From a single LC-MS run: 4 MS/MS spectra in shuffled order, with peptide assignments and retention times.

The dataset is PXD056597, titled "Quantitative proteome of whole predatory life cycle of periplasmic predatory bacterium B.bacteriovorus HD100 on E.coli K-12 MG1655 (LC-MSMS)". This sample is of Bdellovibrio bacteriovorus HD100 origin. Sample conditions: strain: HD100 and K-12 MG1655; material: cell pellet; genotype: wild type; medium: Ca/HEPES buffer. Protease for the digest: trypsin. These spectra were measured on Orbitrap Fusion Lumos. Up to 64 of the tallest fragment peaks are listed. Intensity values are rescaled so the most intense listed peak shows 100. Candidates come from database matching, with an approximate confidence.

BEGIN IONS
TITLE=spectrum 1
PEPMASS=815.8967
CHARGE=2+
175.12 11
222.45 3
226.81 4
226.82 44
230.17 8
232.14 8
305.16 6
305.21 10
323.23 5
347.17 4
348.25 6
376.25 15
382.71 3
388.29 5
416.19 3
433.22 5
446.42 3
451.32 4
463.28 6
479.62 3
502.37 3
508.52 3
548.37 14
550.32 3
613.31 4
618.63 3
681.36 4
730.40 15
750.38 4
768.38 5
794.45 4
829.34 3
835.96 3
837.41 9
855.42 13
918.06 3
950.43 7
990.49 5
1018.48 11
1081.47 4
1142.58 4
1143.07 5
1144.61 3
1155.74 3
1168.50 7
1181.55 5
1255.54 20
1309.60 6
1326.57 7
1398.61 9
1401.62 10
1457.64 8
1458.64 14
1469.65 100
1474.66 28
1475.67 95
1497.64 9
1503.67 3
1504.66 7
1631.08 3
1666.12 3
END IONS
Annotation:
175.12,y(1)
305.16,y(2)-NH3
305.21,tag ion
348.25,a(1)
376.25,b(1)
433.22,y(3)-NH3
463.28,b(2)
550.32,b(3)
613.31,y(4)
681.36,b(4)
750.38,b(5)-H2O
768.38,b(5)
837.41,b(6)-H2O
855.42,b(6)
950.43,y(7)
990.49,a(7)
1018.48,b(7)
1081.47,y(8)
1168.50,y(9)
1181.55,b(8)
1255.54,y(10)
1309.60,b(9)
Proposed peptides:
1. (tmtpro)-ASSMSSYYQFR, near certain, 99%
Eluted at 59.7 min

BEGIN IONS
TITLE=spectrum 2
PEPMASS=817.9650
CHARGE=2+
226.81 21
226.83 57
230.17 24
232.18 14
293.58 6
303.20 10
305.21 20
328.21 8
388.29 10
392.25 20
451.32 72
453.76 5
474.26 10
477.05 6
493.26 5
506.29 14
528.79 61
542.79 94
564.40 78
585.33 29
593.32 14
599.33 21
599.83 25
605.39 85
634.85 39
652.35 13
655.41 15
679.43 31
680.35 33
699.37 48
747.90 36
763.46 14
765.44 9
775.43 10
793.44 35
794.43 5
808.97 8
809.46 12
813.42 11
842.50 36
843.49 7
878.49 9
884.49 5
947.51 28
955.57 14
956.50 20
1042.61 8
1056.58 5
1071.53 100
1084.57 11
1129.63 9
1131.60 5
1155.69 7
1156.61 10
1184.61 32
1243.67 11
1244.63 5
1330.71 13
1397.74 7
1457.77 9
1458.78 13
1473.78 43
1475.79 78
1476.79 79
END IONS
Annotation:
305.21,tag ion
392.25,b(1)
451.32,y(1)
506.29,b(2)
564.40,y(2)
593.32,b(3)
652.35,a(4)
679.43,y(3)
680.35,b(4)
765.44,a(5)
775.43,b(5)-H2O
793.44,b(5)
808.97,precursor-H2O^2
809.46,precursor-NH3^2
842.50,y(4)
955.57,y(5)
956.50,b(6)
1042.61,y(6)
1071.53,b(7)
1129.63,y(7)
1156.61,a(8)
1184.61,b(8)
1243.67,y(8)
Proposed peptides:
1. (tmtpro)-SNSSIYDIK(tmtpro), near certain, 99%
Eluted at 59.2 min

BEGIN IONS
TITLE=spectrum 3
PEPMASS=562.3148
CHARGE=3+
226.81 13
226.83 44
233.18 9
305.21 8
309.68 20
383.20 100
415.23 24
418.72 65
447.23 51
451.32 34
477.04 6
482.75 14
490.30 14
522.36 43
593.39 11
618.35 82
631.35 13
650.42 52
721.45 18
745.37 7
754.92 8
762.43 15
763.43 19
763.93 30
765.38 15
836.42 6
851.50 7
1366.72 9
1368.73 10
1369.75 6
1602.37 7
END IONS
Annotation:
305.21,tag ion
451.32,y(1)
490.30,b(2)
522.36,y(2)
593.39,y(3)
618.35,b(4)
650.42,y(4)
721.45,y(5)
765.38,b(5)
836.42,b(6)
Proposed peptides:
1. (tmtpro)-NAAGM(ox)AGAAGAAK(tmtpro), near certain, 99%
Eluted at 35.9 min

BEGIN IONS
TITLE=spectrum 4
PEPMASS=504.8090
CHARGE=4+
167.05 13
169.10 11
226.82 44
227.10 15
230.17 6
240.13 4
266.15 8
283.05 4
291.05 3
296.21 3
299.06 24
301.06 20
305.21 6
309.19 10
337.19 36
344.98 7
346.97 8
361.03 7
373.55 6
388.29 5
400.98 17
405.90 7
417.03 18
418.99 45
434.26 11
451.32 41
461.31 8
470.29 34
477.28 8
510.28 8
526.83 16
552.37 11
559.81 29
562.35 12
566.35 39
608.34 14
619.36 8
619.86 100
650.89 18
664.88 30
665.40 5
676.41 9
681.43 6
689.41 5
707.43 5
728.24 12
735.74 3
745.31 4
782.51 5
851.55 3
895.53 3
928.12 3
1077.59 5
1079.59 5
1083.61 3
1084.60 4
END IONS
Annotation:
305.21,tag ion
451.32,y(1)
470.29,b(3)^2
526.83,b(4)^2
562.35,b(5)^2
566.35,y(2)
619.86,b(6)^2
676.41,b(7)^2
Proposed peptides:
1. (tmtpro)-SK(tmtpro)DLADLVDK(tmtpro), near certain, 99%
Eluted at 68.3 min